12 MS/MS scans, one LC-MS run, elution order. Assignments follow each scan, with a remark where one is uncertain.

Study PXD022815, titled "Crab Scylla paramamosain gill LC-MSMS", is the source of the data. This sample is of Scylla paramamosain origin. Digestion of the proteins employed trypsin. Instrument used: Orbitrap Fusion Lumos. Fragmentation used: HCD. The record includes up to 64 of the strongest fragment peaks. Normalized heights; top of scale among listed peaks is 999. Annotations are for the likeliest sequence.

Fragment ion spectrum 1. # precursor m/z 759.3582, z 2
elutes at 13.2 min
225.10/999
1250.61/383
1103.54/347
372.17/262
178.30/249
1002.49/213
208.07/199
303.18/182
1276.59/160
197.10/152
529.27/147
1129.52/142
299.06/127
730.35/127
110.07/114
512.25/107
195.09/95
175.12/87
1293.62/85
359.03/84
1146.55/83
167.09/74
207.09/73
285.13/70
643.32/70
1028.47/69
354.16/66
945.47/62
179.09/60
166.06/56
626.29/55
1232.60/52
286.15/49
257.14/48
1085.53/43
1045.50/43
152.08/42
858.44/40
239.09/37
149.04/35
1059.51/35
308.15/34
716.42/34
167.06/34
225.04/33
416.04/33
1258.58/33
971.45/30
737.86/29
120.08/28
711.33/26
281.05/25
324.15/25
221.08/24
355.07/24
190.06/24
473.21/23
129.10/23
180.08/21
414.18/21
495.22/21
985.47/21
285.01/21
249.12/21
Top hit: no peptide assigned
Observed mass: 1516.702 Da

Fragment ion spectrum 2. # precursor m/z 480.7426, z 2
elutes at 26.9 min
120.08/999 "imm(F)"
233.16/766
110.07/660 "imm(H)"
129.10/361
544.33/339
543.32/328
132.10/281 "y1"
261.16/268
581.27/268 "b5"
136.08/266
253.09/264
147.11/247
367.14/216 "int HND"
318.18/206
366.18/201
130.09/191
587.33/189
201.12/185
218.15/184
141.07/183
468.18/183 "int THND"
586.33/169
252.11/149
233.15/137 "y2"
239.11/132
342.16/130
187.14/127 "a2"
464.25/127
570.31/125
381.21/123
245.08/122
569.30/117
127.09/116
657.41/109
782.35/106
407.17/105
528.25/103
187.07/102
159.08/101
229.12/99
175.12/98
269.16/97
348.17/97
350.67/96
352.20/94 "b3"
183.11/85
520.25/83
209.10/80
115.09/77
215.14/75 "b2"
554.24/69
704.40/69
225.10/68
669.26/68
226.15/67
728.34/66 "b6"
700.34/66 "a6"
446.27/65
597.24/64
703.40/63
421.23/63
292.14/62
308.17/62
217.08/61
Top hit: LTHNDFTL [low]
Observed mass: 959.471 Da

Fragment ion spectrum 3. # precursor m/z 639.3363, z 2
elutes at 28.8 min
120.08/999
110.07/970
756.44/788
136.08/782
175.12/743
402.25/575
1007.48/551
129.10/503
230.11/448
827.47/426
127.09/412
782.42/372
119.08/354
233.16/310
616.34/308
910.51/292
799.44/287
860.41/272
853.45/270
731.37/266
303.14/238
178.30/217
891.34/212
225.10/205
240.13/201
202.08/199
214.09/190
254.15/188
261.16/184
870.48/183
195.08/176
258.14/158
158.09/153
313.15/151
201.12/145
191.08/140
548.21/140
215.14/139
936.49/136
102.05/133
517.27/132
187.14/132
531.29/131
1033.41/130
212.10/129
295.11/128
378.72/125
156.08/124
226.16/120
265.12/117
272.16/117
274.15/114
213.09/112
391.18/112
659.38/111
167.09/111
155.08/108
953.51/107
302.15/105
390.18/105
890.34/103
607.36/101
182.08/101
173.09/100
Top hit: unknown
Observed mass: 1276.658 Da

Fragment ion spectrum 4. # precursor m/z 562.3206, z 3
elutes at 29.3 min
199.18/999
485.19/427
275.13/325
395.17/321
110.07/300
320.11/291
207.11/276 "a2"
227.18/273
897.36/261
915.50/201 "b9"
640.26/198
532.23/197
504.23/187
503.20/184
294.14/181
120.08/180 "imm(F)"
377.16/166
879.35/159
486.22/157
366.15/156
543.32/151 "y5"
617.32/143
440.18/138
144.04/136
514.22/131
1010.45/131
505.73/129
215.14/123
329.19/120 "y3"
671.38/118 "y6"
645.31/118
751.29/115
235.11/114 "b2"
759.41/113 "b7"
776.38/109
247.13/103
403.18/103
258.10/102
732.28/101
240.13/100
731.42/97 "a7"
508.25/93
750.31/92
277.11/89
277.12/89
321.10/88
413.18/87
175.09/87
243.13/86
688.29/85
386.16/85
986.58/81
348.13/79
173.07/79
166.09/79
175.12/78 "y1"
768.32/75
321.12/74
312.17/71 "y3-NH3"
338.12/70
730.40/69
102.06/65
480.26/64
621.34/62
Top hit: SFTRPAVVGVQTLPGR [fairly high]
Bonds covered: 7 of 15
Observed mass: 1683.940 Da
Peptide ends: one end was not made by the enzyme

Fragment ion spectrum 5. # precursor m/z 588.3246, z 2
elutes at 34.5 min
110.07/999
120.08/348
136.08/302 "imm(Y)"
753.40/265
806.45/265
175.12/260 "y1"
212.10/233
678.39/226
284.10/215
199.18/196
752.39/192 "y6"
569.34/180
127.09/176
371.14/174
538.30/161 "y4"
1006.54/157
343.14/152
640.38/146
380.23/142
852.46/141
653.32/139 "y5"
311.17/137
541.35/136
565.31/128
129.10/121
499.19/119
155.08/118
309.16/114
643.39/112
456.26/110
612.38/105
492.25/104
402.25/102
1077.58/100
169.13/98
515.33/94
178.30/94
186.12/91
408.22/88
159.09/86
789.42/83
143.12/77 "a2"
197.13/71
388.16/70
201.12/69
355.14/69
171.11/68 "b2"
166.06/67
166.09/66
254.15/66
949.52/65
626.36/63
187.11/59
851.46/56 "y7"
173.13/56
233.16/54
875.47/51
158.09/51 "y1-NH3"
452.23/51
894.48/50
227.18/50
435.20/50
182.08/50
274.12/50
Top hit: VAGPVVDYLSR [fairly high]
Bonds covered: 6 of 10
Observed mass: 1174.635 Da
Peptide ends: one end was not made by the enzyme

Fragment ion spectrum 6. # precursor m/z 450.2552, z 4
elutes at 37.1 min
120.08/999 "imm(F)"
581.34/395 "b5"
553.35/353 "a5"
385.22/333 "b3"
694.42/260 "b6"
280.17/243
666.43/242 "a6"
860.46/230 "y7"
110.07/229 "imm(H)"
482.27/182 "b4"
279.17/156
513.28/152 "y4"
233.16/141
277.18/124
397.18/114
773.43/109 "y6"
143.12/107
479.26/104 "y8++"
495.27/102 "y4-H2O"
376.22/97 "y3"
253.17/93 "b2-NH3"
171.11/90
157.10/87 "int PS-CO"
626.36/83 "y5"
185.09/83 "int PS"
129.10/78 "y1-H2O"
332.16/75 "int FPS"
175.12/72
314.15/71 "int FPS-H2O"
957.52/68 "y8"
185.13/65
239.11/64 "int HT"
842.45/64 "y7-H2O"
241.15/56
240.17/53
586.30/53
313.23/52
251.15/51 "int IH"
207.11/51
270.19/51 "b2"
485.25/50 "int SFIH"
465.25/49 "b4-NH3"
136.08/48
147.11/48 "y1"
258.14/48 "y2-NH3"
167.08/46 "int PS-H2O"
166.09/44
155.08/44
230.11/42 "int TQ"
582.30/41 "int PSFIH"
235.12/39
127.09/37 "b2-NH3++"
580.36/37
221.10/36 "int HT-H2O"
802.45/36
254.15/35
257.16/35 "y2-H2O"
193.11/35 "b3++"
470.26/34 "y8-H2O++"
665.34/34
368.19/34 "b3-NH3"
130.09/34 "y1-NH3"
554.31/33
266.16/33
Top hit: IRDPVLFPSFIHTQK [high]
Bonds covered: 12 of 14
Observed mass: 1796.992 Da
Peptide ends: one end was not made by the enzyme

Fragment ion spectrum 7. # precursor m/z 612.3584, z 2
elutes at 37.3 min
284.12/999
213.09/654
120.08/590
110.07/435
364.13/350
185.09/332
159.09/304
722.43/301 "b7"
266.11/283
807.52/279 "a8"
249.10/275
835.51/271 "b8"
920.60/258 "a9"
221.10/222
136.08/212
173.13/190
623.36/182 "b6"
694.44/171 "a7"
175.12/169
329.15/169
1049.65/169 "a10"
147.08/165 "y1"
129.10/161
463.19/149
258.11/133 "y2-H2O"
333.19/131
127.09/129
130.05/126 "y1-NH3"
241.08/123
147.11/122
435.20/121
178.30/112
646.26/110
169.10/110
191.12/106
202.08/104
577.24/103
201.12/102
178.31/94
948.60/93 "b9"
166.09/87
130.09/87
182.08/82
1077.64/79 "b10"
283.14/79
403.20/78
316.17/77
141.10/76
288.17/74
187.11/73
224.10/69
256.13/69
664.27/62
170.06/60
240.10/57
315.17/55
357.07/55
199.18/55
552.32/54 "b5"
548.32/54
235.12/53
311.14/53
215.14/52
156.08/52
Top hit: RIPNAAVLLEQ [fairly high]
Bonds covered: 6 of 10
Observed mass: 1222.702 Da
Peptide ends: one end was not made by the enzyme

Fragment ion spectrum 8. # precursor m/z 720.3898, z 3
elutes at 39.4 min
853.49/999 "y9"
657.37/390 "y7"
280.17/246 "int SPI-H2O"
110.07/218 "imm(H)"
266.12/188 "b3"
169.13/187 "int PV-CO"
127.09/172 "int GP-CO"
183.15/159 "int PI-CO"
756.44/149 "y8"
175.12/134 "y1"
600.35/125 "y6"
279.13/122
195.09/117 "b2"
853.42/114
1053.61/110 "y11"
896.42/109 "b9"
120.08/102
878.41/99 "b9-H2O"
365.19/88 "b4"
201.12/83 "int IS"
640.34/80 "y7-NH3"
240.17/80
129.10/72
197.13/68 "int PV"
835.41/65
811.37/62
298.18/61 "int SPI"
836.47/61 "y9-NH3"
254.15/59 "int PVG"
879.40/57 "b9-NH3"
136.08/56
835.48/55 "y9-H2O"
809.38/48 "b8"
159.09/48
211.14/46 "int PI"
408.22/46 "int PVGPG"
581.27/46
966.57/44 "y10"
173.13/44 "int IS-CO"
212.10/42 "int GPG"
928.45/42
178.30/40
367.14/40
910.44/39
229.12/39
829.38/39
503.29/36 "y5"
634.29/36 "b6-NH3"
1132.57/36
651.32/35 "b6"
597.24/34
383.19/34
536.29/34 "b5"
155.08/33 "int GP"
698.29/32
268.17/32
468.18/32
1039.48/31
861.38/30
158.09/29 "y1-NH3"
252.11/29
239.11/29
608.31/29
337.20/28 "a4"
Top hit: GHAVK(+43.01)DTGSPISIPVGPGTLGR [fairly high]
Bonds covered: 15 of 21
Observed mass: 2158.148 Da

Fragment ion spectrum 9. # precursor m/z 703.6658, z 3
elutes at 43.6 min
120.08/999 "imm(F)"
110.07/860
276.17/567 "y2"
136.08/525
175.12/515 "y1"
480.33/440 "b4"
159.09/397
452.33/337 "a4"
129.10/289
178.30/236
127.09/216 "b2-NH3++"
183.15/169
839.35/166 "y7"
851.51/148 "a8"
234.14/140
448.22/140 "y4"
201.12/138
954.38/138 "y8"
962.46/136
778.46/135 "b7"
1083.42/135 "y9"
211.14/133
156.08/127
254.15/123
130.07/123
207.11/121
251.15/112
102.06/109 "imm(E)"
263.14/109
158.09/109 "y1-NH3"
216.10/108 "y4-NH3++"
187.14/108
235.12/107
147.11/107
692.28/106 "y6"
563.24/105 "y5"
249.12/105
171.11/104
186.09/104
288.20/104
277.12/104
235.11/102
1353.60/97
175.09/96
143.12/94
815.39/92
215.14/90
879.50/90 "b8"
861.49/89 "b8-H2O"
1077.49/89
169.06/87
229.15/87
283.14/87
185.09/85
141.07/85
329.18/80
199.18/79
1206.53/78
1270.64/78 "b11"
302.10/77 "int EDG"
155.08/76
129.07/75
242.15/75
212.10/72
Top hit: RLPIPSNTFEDFEDGDTR [high]
Bonds covered: 11 of 17
Observed mass: 2107.976 Da
Peptide ends: one end was not made by the enzyme

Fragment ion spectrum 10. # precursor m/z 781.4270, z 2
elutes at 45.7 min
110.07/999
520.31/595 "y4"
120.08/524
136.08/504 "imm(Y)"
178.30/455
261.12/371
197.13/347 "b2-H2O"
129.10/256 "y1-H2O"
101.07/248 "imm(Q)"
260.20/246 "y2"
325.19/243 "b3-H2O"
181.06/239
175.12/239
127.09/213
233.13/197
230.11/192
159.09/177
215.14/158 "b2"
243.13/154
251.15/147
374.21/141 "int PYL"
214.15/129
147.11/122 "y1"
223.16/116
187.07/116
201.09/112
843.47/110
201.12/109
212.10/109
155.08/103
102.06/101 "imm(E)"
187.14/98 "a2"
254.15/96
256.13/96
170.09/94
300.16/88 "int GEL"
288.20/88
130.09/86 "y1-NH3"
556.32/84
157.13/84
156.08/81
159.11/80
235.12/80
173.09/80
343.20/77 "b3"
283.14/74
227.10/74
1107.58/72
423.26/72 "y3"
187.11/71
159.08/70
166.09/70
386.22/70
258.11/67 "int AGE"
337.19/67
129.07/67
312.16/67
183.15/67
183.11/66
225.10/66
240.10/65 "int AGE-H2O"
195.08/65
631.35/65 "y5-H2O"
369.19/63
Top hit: LTQLSAGELEPYLK [fairly high]
Bonds covered: 6 of 13
Observed mass: 1560.839 Da
Peptide ends: one end was not made by the enzyme

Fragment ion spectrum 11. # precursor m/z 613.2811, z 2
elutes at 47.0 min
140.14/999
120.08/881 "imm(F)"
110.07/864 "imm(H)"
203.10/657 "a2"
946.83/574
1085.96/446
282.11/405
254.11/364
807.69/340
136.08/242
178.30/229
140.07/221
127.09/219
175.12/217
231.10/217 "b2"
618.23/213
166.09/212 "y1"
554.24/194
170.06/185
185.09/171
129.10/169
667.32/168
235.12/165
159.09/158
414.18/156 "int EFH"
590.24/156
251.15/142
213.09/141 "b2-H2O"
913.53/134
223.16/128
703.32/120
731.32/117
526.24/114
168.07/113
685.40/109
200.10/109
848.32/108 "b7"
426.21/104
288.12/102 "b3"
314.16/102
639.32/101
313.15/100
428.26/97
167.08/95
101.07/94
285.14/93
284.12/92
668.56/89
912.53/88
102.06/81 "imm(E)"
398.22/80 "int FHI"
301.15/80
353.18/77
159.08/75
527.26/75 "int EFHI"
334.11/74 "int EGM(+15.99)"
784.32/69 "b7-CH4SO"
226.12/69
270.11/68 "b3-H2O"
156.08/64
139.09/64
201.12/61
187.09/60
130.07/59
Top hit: TEGM(+15.99)EFHIVF [low]
Observed mass: 1224.548 Da

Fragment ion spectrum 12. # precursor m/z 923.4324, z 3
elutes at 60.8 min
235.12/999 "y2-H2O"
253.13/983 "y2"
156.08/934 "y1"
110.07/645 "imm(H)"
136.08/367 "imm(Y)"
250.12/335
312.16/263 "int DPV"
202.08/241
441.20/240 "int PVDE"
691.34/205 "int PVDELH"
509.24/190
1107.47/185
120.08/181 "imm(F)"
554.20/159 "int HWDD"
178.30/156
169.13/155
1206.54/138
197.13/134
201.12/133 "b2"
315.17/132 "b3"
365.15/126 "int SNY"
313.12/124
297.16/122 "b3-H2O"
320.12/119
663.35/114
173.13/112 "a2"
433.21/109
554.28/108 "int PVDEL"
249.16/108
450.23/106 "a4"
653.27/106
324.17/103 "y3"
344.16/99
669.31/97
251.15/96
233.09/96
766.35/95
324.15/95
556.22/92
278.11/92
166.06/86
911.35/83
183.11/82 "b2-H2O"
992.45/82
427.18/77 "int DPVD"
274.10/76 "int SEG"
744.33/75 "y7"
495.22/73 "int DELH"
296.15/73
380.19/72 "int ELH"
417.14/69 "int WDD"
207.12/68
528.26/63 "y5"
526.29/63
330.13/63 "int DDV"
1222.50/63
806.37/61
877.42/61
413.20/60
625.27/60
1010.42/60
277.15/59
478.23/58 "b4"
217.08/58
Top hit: LSNYLDPVDELHWDDVISEGFAPH [fairly high]
Bonds covered: 8 of 23
Observed mass: 2767.275 Da
Peptide ends: one end was not made by the enzyme